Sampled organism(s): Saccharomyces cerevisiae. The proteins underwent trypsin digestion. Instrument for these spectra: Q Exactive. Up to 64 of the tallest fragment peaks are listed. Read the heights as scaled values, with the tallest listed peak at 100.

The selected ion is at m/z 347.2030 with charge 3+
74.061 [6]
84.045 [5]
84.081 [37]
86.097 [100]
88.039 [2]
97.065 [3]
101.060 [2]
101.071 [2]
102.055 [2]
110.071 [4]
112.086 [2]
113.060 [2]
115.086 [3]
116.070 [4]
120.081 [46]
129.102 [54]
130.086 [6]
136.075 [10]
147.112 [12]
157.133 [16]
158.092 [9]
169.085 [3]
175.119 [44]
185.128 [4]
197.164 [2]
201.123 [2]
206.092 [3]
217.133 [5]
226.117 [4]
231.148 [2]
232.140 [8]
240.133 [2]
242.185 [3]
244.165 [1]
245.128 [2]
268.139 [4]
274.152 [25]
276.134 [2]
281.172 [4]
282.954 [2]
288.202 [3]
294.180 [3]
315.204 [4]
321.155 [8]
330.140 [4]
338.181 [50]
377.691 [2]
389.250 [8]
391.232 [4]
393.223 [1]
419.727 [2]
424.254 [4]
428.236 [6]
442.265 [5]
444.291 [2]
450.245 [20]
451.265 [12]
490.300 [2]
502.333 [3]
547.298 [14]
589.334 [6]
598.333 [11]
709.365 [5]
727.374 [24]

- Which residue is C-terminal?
  Arginine (R).

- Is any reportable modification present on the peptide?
  None.

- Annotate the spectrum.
  175.119 y1, 338.181 y2, 451.265 y3, 598.333 y4, 727.374 y5, 428.236 y6++, 185.128 b2, 442.265 b4, 589.334 b5, 158.092 y1-NH3, 321.155 y2-NH3, 709.365 y5-H2O, 419.727 y6-NH3++, 424.254 b4-H2O, 157.133 a2, 242.185 internal-LK, 84.045 Imm-E-H2O, 84.081 Imm-K-NH3, 86.097 Imm-L/I, 102.055 Imm-E, 112.086 Imm-R-NH3, 120.081 Imm-F, 136.075 Imm-Y

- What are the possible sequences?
  ALKEFIYR
P(correct): 0.99

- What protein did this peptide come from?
  E3 ubiquitin-protein ligase UBR1 (UBR1, P19812), residues 43 to 50.

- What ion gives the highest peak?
  m/z 86.097 represents Imm-L/I, namely the immonium ion of leucine or isoleucine.

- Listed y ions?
  y1, y2, y3, y4, y5 and y6.